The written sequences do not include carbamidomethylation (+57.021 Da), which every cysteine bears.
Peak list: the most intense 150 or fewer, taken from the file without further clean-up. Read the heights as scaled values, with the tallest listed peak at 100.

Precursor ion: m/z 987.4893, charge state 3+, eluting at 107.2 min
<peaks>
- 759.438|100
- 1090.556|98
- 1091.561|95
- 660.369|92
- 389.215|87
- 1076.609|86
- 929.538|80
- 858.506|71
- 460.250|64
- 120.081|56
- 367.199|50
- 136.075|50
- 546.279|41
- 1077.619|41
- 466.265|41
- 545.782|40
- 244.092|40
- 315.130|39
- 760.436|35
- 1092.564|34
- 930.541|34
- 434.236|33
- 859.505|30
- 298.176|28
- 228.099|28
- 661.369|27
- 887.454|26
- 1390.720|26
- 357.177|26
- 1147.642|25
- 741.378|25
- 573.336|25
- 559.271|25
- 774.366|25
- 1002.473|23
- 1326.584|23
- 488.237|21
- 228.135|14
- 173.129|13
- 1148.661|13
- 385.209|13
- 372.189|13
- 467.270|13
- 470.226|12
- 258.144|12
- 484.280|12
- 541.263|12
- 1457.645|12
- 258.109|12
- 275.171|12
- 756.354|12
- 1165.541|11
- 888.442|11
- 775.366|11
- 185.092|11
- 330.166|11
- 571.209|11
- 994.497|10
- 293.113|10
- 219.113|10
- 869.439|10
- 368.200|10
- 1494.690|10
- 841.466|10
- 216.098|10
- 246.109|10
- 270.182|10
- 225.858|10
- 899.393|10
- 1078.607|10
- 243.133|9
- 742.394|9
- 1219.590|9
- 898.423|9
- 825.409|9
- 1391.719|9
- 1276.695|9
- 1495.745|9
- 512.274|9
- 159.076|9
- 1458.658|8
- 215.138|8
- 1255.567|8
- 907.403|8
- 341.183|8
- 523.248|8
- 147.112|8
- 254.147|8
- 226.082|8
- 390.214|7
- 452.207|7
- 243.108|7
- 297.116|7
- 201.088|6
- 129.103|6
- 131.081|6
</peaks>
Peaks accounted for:
imm. F	120.08
y1-H2O	129.10
a2	131.08
imm. Y	136.08
y1	147.11
b2	159.08
internal EA	201.09
internal LE-CO	215.14
internal SQ	216.10
internal AF	219.11
internal NE-H2O	226.08
b3-H2O	228.10
internal IN	228.14
internal NQ	243.11
internal LE	243.13
internal NE	244.09
b3	246.11
y2-NH3	258.14
internal AVV	270.18
y2	275.17
internal YE	293.11
internal NEA	315.13
internal SLE	330.17
b4-H2O	341.18
internal QID	357.18
y3-NH3	372.19
y3	389.22
y3 iso1	390.21
y4	460.25
b5-H2O	470.23
b5	488.24
b6-H2O	541.26
b6	559.27
y5	573.34
y6	660.37
y6 iso1	661.37
b8-H2O	756.35
y7	759.44
y7 iso1	760.44
b8	774.37
b8 iso1	775.37
y8-NH3	841.47
y8	858.51
y8 iso1	859.51
b9-H2O	869.44
b9	887.45
y9	929.54
y9 iso1	930.54
b10	1002.47
y10	1076.61
y10 iso1	1077.62
y11	1147.64
b11	1165.54
y12	1276.70
y13	1390.72
y13 iso1	1391.72
b13	1457.65
b13 iso1	1458.66
Best hit: SASLEASQIDYYEINEAFAVVSLANQK
Conf.: near certain, 99%
Could also be: nothing close
Modified residues: none; Chemical formula: C131H202N32O46; Calculated monoisotopic mass: 2959.4451 Da; Matched intensity: 66%; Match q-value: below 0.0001; From protein: Acetyl-CoA C-acetyltransferase (A0A3Q7I756); Order not fixed by the main ion series: S1-A2, L4-E5, S7-Q8, Y12-E13

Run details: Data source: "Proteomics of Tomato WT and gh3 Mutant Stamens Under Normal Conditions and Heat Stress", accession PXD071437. The sample was prepared from Solanum lycopersicum. Sample details: strain: Micro-Tom; material: stamens from 10 mm floral buds. Proteins were proteolysed with trypsin. Mass spectrometer used: Q Exactive.